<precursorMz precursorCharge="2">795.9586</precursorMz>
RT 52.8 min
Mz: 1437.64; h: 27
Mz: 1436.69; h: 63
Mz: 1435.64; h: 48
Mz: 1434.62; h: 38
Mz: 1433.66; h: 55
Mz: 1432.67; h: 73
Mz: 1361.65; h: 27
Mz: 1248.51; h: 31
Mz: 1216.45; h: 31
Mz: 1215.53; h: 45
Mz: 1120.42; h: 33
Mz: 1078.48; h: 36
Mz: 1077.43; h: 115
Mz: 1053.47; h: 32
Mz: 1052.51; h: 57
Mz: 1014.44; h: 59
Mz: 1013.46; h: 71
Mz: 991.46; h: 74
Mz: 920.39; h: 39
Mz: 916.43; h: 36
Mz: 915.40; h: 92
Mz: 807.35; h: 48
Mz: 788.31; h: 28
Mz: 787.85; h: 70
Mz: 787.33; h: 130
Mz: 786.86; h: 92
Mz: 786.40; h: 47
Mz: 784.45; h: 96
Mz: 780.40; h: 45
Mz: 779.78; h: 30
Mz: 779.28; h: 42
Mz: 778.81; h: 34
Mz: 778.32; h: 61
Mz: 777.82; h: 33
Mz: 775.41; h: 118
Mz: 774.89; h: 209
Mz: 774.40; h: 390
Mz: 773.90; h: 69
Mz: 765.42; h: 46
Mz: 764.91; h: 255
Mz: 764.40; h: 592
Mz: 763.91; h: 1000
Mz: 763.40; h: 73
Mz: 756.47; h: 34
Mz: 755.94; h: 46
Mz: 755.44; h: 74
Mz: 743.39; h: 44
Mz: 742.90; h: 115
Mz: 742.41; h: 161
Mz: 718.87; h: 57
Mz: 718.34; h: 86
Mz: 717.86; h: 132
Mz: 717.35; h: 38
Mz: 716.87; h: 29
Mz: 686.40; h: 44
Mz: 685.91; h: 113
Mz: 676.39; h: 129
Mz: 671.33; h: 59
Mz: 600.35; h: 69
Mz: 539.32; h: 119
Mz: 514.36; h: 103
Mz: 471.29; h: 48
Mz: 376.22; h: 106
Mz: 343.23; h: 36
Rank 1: [TMT6plex]-LQEALMHYK[TMT6plex] - very strong, 99%
PTMs: a TMT 6/10/11-plex tag on the N-terminus and a TMT 6/10/11-plex tag on K9
Formula: C67[13C]8H121N15[15N]2O18S
Calculated mass: 1589.9005 Da
Precursor mass error: +1.3 ppm
Intensity explained: 19%
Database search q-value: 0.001
From protein: UDP-N-acetylglucosamine--peptide N-acetylglucosaminyltransferase 110 kDa subunit (OGT, O15294)
Species: Homo sapiens
Peak assignments: b1 at 343.23, y1 at 376.22, b2 at 471.29, y2 at 539.32, b3 at 600.35, b4 at 671.33, y3 at 676.39, b5 at 784.45, precursor-H2O²⁺ at 786.86, y4 at 807.35, b6 at 915.40, b6 iso1 at 916.43, y5 at 920.39, y6 at 991.46, b7 at 1052.51, b7 iso1 at 1053.47, b8 at 1215.53, b8 iso1 at 1216.45

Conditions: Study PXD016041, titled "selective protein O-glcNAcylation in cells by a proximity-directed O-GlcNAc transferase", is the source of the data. The material is from Homo sapiens. Peptides were generated by digestion with trypsin. Note that the data were acquired on LTQ Orbitrap with CID fragmentation. Fragment masses are of low resolution, good to about 0.5 m/z.